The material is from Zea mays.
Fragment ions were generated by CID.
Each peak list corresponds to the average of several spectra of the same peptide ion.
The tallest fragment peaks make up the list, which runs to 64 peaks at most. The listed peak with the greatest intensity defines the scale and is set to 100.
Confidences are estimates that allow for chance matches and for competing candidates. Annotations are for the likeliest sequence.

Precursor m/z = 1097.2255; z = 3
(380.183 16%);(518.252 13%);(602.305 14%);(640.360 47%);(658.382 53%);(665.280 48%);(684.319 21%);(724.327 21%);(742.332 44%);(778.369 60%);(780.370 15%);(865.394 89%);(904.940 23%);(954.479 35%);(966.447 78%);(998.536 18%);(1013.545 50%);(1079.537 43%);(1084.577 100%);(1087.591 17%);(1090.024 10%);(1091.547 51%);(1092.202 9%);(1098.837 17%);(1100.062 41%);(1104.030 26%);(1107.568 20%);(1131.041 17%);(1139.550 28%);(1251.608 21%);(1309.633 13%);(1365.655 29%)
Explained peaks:
m/z 1084.577: b12
m/z 865.394: y7
m/z 966.447: y8
m/z 778.369: y6
m/z 658.382: b7
m/z 1091.547: prec-NH3+++
m/z 1013.545: b11
m/z 665.280: y5
m/z 640.360: b7-H2O
m/z 742.332: internal-PVEEWT
m/z 1079.537: y9
m/z 1365.655: y13
m/z 724.327: y14-NH3++
m/z 1251.608: y11
m/z 518.252: y4
Likeliest peptide: TGLISSVGNLAAPVEEWTVGGTALTSLM[Oxidation]DVER
Match confidence: 0.90
Modified residues: oxidation on M28
Elemental formula: C142H233N37O50S
Monoisotopic mass: 3288.6548 Da
Cleavages seen: 11 of 31